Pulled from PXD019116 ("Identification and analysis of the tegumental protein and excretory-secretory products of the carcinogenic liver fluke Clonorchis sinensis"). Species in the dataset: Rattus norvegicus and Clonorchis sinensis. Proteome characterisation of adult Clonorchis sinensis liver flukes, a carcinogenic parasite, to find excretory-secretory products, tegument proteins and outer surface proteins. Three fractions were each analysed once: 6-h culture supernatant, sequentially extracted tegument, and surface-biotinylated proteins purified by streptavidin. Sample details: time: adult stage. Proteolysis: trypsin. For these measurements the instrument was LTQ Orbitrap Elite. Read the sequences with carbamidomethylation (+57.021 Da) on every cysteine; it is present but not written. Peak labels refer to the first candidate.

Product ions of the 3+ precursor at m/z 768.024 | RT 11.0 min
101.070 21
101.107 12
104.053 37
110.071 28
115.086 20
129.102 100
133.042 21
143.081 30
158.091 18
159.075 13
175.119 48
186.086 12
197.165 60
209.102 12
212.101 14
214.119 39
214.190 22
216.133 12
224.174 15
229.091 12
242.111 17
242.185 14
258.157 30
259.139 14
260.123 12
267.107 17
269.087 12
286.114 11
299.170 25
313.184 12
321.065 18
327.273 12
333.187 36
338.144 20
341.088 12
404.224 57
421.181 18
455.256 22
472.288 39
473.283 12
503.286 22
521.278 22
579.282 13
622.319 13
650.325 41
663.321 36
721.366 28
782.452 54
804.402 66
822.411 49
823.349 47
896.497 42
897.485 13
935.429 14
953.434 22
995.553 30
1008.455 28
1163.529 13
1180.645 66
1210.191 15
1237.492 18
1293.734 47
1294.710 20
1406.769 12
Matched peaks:
175.119 → y1 +R
333.187 → y3 +GT
404.224 → y4 +A
503.286 → y5 +V
663.321 → y6 +C
823.349 → y7 +C
1008.455 → y9 +GQ
143.081 → b2 +AA
214.119 → b3 +A
313.184 → b4 +V
521.278 → b6 +AH
650.325 → b7 +E
721.366 → b8 +A
822.411 → b9 +T
953.434 → b10 +M
158.091 → y1-NH3
258.157 → y2-H2O
259.139 → y2-NH3
804.402 → b9-H2O
935.429 → b10-H2O
1163.529 → b12-NH3
115.086 → a2
159.075 → GT internal
186.086 → GQ internal
209.102 → AH internal
229.091 → NN internal
267.107 → HE internal
286.114 → NNG internal
321.065 → CC internal
338.144 → AHE internal
101.070 → immonium Q
104.053 → immonium M
110.071 → immonium H
133.042 → immonium C(cam)
Peptide: AAAVAHEATMINNGQCCVAGTR
P(correct): 0.99
Mods: only the fixed ones
Calculated mass: 2301.0413 Da
Cleavages seen: 15 of 21
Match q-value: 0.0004
Observed mass: 2301.050 Da